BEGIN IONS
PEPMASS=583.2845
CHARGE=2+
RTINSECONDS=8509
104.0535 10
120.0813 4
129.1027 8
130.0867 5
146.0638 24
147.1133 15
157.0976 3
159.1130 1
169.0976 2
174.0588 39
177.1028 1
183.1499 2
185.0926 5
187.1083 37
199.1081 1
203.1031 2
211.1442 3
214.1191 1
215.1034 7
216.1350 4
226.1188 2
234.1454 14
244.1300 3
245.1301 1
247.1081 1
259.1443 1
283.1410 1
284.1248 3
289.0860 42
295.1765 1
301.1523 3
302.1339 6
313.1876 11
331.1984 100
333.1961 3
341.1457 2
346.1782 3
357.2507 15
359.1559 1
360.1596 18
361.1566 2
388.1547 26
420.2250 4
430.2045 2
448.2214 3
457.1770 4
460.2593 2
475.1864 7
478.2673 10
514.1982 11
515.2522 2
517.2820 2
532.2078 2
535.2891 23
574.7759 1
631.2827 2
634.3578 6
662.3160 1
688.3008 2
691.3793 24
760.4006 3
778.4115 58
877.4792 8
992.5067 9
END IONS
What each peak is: 104.0535 = Imm-M, 120.0813 = Imm-F, 129.1027 = y1-H2O, 130.0867 = y1-NH3, 146.0638 = a1, 147.1133 = y1, 157.0976 = int. GV, 159.1130 = int. VS-CO, 169.0976 = int. VS-H2O, 174.0588 = b1, 185.0926 = int. PS, 187.1083 = int. VS, 214.1191 = int. GVG, 215.1034 = int. DV, 216.1350 = y2-H2O, 226.1188 = int. VSG-H2O, 234.1454 = y2, 244.1300 = int. VSG, 245.1301 = int. FP, 259.1443 = y5-H2O++, 284.1248 = int. DVS-H2O, 289.0860 = b2, 301.1523 = int. SGVG, 302.1339 = int. DVS, 313.1876 = y3-H2O, 331.1984 = y3, 359.1559 = int. DVSG, 360.1596 = a3, 388.1547 = b3, 457.1770 = b4-H2O, 460.2593 = y4-H2O, 475.1864 = b4, 478.2673 = y4, 514.1982 = b5-H2O, 517.2820 = y5-H2O, 532.2078 = b5, 535.2891 = y5, 631.2827 = b6, 634.3578 = y6, 688.3008 = b7, 691.3793 = y7, 760.4006 = y8-H2O, 778.4115 = y8, 877.4792 = y9, 992.5067 = y10
Sequences that fit: {"[Acetyl]-MDVSGVGFPSK": "very strong, 99%"}
Chemical formula: C51H80N12O17S; Calculated mass: 1164.5485 Da; Intensity explained: 92%; Protein: Kynurenine formamidase (AFMID, Q63HM1)

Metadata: Sample: Homo sapiens. The sample: method: Q Exactive, LC-MS/MS. Digestion was done with trypsin. Fragmentation was done with HCD.